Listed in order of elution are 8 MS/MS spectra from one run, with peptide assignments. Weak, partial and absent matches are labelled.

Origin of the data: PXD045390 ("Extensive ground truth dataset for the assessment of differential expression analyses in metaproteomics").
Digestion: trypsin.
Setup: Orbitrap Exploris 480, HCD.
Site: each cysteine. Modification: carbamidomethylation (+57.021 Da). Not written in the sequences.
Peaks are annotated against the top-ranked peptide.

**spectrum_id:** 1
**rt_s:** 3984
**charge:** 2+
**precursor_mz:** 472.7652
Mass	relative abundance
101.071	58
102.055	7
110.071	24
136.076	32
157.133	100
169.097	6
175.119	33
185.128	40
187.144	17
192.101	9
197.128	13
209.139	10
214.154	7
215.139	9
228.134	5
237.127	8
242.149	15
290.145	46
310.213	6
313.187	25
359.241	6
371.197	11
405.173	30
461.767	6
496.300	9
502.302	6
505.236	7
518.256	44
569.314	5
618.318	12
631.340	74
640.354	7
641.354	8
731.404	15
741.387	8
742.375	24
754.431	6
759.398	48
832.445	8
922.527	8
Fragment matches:
175.12 y(1)
290.15 y(2)
405.17 y(3)
518.26 y(4)
631.34 y(5)
759.40 y(6)
185.13 b(2)
313.19 b(3)
741.39 y(6)-H2O
742.38 y(6)-NH3
371.20 y(6)-H2O^2+
157.13 a(2)
214.15 internal LQ-CO
242.15 internal LQ
101.07 immonium Q
Leading candidate: ALQLIDDR with an M+1 precursor
Reliability: firm
Theoretical neutral mass: 942.5134 Da

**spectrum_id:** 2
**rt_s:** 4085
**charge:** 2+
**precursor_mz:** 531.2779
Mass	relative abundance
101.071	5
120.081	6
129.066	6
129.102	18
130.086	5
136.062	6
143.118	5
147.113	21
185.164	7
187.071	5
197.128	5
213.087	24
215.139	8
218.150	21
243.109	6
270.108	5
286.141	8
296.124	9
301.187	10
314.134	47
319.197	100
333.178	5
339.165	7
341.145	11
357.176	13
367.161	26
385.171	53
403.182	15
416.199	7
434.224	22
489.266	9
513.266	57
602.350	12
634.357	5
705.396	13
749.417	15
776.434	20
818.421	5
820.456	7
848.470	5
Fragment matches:
147.11 y(1)
818.42 y(7)
357.18 b(3)
129.10 y(1)-H2O
130.09 y(1)-NH3
339.17 b(3)-H2O
215.14 a(2)
Leading candidate: EINTLDDLK with an M+1 precursor
Reliability: fair

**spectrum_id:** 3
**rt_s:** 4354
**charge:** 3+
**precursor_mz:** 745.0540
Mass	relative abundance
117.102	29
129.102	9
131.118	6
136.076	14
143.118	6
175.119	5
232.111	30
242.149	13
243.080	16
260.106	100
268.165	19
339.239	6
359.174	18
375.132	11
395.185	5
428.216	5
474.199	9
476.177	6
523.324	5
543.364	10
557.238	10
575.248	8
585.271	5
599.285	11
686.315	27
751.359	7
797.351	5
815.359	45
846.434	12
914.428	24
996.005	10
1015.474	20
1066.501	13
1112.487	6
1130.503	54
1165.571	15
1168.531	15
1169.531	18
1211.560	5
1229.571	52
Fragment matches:
175.12 y(1)
1168.53 y(10)
242.15 b(2)
428.22 b(4)
1169.53 y(10) iso1
Leading candidate: LQGELPSPLKPPSGCHFNPR with an M+2 precursor
Reliability: tentative
Runners-up: LQGELPSPLKPPSGCHFN(deam)PR with an M+1 precursor - speculative
Deamidation and a 13C precursor both add about 1 Da.

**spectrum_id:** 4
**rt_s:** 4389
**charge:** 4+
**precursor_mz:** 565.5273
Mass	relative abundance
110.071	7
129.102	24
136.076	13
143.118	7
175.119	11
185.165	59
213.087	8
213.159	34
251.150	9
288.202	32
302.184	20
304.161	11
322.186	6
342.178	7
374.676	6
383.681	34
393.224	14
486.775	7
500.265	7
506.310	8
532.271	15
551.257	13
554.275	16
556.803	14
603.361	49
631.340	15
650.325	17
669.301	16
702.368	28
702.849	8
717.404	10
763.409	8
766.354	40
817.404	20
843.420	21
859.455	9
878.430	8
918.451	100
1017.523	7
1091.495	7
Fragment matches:
175.12 y(1)
554.28 y(4)
669.30 y(5)
766.35 y(6)
383.68 y(6)^2+
251.15 b(2)
551.26 b(5)
650.33 b(6)
763.41 b(7)
878.43 b(8)
374.68 y(6)-H2O^2+
110.07 immonium H
Leading candidate: HLNDAVLDKEGGATAPDTFMR with an M+1 precursor
Reliability: good
Theoretical neutral mass: 2257.0797 Da

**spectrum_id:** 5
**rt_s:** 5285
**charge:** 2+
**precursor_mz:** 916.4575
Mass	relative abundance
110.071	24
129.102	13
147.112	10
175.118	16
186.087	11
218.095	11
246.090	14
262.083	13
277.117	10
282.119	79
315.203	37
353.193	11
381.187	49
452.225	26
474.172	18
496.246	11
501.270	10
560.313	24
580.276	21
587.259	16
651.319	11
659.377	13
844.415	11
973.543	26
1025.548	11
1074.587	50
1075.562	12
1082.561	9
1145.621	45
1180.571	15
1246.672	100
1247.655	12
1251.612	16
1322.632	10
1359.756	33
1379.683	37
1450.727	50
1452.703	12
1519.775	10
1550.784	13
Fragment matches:
147.11 y(1)
315.20 y(3)
1180.57 y(10)
1251.61 y(11)
1379.68 y(13)
1450.73 y(14)
282.12 b(3)
381.19 b(4)
452.23 b(5)
580.28 b(7)
651.32 b(8)
129.10 y(1)-H2O
353.19 a(4)
277.12 internal FE
110.07 immonium H
Leading candidate: SGHVAGAAFDVFEVEPAK with an M+1 precursor
Reliability: good
Theoretical neutral mass: 1829.8948 Da

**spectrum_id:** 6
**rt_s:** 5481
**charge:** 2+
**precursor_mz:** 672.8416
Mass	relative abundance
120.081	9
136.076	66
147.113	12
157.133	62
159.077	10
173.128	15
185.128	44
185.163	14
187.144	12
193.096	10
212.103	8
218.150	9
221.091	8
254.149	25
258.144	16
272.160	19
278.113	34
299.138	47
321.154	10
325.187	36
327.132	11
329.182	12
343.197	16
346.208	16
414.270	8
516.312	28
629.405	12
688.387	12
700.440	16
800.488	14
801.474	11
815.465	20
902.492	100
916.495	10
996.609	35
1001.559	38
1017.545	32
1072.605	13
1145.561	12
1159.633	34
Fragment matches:
147.11 y(1)
688.39 y(6)
801.47 y(7)
916.50 y(8)
1017.55 y(9)
327.13 b(2)
258.14 y(2)-H2O
299.14 a(2)
136.08 immonium Y
Leading candidate: YYTDLAVELEK with an M+1 precursor
Reliability: good
Theoretical neutral mass: 1342.6656 Da

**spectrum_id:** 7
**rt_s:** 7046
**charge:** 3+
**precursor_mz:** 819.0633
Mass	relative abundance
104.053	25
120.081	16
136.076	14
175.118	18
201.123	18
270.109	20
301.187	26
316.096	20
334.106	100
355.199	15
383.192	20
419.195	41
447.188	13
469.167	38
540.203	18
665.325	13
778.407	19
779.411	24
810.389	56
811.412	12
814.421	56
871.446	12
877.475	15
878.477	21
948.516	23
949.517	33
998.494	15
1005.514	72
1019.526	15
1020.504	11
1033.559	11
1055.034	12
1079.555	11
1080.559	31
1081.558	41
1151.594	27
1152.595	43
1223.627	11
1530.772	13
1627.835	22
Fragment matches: no ion series assigned
Leading candidate: unknown

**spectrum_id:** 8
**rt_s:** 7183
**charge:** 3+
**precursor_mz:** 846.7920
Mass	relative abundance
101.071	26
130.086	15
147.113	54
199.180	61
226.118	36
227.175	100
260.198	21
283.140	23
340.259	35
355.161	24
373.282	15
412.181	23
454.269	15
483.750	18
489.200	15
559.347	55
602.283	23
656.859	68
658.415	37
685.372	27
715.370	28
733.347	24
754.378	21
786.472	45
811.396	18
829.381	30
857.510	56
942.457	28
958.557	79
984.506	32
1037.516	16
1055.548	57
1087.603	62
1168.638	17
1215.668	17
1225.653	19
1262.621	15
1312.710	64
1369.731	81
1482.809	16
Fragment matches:
147.11 y(1)
260.20 y(2)
373.28 y(3)
559.35 y(5)
658.42 y(6)
786.47 y(7)
857.51 y(8)
958.56 y(9)
1087.60 y(10)
1215.67 y(11)
1312.71 y(12)
656.86 y(12)^2+
1369.73 y(13)
685.37 y(13)^2+
1482.81 y(14)
227.18 b(2)
340.26 b(3)
715.37 b(6)
984.51 b(9)
1055.55 b(10)
1168.64 b(11)
1225.65 b(12)
130.09 y(1)-NH3
199.18 a(2)
226.12 internal PQ
283.14 internal GPQ
355.16 internal PQE
412.18 internal GPQE
454.27 internal PTAAL
489.20 internal IMDE
101.07 immonium Q
Leading candidate: ILIMDEPTAALGPQETAQVGELIK with an M+1 precursor
Reliability: firm
Theoretical neutral mass: 2536.3458 Da